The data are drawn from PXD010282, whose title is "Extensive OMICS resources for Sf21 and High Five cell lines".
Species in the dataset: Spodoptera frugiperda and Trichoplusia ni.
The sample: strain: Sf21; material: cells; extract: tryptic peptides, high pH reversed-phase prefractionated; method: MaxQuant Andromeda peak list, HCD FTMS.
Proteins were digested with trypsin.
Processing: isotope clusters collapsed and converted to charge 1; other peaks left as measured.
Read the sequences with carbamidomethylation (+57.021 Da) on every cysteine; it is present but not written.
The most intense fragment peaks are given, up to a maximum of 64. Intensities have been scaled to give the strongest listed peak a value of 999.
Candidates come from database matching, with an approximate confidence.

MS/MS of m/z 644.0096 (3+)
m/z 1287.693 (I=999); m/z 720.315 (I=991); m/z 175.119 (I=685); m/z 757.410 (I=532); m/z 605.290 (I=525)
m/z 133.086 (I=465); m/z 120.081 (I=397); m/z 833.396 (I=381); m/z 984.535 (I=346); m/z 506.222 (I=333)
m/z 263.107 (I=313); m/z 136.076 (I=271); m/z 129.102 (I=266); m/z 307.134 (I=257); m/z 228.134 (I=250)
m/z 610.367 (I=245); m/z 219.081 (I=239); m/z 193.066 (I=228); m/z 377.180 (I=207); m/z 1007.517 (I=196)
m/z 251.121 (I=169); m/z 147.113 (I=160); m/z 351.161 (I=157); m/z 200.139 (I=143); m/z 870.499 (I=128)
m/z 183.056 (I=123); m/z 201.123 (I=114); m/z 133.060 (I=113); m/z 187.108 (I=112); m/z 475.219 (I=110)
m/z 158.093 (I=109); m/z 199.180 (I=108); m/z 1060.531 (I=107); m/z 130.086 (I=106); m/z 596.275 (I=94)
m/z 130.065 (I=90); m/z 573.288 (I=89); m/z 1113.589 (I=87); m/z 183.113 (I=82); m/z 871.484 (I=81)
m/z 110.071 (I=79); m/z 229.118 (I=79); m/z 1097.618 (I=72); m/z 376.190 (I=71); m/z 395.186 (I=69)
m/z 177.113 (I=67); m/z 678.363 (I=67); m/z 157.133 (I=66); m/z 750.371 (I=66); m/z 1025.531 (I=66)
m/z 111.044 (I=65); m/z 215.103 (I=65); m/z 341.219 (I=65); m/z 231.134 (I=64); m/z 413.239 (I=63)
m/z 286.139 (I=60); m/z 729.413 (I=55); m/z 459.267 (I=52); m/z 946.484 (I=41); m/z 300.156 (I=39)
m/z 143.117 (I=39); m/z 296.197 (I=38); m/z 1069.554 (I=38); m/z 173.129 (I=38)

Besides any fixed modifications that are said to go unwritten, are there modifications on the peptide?
Modifications to report: none.

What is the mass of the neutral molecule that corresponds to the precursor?
1929.007 Da, calculated as (m/z − 1.00728) × 3.

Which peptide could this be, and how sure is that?
KSELDAILNLLDVESDR
Conf.: 0.99

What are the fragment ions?
- y1, 175.119
- y3, 377.180
- y4, 506.222
- y5, 605.290
- y6, 720.315
- y7, 833.396
- y8, 946.484
- y9, 1060.531
- b5, 573.288
- b7, 757.410
- b8, 870.499
- b9, 984.535
- b10, 1097.618
- y1-NH3, 158.093
- a7, 729.413
- LDA internal, 300.156
- ILN internal, 341.219
- LDAI internal, 413.239

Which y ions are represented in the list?
y1, y3, y4, y5, y6, y7, y8 and y9.